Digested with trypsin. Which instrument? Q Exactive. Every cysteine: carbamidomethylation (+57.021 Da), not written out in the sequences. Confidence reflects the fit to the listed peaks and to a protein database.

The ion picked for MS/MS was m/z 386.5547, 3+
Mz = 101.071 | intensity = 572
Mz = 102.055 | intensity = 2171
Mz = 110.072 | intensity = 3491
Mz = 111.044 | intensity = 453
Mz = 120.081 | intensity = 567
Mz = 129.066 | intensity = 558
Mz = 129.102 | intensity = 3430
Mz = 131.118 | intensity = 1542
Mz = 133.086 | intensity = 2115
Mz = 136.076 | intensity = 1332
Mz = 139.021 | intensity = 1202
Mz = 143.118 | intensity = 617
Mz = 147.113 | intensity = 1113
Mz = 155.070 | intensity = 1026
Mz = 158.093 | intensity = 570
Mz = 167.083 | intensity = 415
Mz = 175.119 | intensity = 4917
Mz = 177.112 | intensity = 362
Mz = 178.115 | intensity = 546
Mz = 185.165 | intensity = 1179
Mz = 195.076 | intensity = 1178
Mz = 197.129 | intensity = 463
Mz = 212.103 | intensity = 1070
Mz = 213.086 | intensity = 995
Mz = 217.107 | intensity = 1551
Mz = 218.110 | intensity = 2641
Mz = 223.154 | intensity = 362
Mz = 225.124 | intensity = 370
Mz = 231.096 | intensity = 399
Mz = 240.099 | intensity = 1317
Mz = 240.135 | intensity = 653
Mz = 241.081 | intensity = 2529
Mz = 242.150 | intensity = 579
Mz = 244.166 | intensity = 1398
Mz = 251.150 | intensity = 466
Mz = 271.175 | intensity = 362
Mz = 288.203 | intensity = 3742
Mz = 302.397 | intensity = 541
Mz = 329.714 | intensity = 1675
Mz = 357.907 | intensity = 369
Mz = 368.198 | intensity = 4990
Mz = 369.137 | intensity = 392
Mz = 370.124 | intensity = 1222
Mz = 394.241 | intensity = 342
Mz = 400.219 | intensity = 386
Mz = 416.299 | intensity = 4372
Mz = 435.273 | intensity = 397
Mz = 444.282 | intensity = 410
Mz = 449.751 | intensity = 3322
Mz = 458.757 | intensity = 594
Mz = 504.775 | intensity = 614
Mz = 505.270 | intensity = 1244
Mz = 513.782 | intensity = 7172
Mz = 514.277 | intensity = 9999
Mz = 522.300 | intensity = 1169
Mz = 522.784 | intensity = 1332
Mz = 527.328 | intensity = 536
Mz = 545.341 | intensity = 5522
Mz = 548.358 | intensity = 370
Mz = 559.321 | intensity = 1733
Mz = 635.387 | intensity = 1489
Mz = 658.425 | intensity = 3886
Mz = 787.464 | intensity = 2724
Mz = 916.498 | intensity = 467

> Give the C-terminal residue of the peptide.
R = arginine.

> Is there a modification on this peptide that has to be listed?
The answer is no.

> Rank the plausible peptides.
IQEELEKLR (very strong)

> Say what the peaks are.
{"101.071": "imm(Q)", "102.055": "imm(E)", "158.093": "y1-NH3", "175.119": "y1", "225.124": "b2-NH3", "242.150": "b2", "271.175": "y2-NH3", "288.203": "y2", "329.714": "y5²⁺", "394.241": "y6²⁺", "416.299": "y3", "449.751": "y7-H2O²⁺", "458.757": "y7²⁺", "513.782": "y8-H2O²⁺", "514.277": "y8-NH3²⁺", "522.784": "y8²⁺", "527.328": "y4-H2O", "545.341": "y4", "658.425": "y5", "787.464": "y6", "916.498": "y7"}

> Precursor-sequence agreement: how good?
From the calculated m/z, 386.5557, an error of -2.5 ppm follows.